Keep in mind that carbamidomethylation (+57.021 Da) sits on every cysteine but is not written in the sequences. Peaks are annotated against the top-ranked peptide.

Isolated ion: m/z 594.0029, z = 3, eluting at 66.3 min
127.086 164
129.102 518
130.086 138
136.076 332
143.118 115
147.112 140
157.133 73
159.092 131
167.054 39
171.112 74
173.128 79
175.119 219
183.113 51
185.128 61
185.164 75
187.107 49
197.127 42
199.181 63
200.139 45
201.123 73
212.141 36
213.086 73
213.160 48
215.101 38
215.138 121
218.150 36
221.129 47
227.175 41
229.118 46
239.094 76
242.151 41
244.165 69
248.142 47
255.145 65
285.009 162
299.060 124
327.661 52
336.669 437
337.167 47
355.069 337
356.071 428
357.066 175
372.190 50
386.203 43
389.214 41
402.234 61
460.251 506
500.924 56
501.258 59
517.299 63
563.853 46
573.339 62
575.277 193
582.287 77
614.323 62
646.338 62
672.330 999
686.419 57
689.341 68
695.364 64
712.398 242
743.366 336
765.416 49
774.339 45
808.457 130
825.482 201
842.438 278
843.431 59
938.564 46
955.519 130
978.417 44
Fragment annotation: 143.12 a2, 171.11 b2, 175.12 y1, 185.16 int. LV-CO, 199.18 int. II-CO, 213.09 int. PD, 213.16 int. LV, 227.18 int. II, 242.15 b3, 255.15 y2-NH3, 327.66 y6-H2O²⁺, 336.67 y6²⁺, 372.19 y7²⁺, 460.25 y4, 575.28 y5, 582.29 b6-NH3, 672.33 y6, 695.36 b7-NH3, 712.40 b7, 743.37 y7, 808.46 b8-NH3, 825.48 b8, 842.44 y8, 938.56 b9, 955.52 y9
Likeliest peptide: VAAEK[Carbamyl]GIILVAPDTSPR
Estimated confidence: 85%
Molecular formula: C78H134N22O25; Calculated monoisotopic mass: 1778.9890 Da; Intensity explained: 50%; Protein: S-formylglutathione hydrolase (DPMN_143380, A0A9D4JJM2); Position in protein: 100-116; Taxon: Dreissena polymorpha; Precursor neutral mass: 1778.987 Da; Order not shown by the fragments: V1-A2, E4-I7, T14-P16

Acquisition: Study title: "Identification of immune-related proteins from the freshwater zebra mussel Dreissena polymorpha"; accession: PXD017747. In terms of species, the sample is from Dreissena polymorpha. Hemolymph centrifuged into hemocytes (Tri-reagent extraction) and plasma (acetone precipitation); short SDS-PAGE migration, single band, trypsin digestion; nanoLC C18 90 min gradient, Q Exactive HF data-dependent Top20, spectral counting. Digestion protease: trypsin. The instrument used was Q Exactive HF.